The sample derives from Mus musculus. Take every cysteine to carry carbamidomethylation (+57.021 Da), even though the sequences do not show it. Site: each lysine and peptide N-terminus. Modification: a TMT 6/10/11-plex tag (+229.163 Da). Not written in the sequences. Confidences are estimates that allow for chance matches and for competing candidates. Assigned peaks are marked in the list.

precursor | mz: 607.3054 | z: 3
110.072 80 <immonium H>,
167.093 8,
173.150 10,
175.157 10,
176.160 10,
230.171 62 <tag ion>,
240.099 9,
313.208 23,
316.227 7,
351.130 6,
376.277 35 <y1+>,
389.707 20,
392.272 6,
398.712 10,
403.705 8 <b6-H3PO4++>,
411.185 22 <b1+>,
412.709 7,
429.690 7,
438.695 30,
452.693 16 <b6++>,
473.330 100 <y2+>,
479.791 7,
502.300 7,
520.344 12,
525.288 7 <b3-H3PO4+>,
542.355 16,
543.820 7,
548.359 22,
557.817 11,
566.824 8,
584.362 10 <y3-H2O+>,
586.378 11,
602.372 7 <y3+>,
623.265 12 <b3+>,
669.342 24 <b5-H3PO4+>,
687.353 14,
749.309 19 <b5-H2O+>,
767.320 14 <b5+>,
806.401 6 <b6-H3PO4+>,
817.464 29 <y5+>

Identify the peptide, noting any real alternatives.
T[Phospho]PDSGHVSQEPK
Estimated confidence: near certain, 99%
Other candidates: none in contention

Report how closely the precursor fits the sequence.
A theoretical m/z of 607.3046 puts the error at +1.4 ppm.

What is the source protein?
Rap1 GTPase-activating protein 1 (Rap1gap, A2ALS5), residues 522 to 533.